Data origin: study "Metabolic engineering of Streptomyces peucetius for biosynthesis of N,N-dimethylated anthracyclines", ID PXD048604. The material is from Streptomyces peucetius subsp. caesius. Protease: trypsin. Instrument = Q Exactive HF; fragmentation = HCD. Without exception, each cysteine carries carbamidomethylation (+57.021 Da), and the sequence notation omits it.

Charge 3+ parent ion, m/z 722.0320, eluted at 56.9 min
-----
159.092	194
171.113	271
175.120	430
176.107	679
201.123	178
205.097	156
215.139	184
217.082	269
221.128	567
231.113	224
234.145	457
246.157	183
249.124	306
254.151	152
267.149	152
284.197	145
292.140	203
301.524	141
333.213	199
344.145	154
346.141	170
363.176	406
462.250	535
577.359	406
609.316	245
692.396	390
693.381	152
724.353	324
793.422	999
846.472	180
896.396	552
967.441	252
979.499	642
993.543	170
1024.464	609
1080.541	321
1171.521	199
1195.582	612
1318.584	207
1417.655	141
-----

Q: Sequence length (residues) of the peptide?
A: 21 residues.

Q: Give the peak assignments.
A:
* 234.15 = y2 +SK
* 333.21 = y3 +V
* 462.25 = y4 +E
* 724.35 = y6 +FD
* 896.40 = y8 +GD
* 967.44 = y9 +A
* 1024.46 = y10 +G
* 1171.52 = y11 +F
* 1318.58 = y12 +F
* 1417.66 = y13 +V
* 171.11 = b2 +LG
* 284.20 = b3 +L
* 846.47 = b9
* 993.54 = b10 +F
* 292.14 = int(PGH)
* 344.15 = int(DEV)
* 363.18 = int(PGHA)
* 609.32 = int(PGHAVF)

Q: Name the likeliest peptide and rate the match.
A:
- LGLTPGHAVFFGAGDFDEVSK (prob. 0.99)

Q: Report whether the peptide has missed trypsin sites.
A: It has none.

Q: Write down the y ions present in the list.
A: y2, y3, y4, y6, y8, y9, y10, y11, y12 and y13.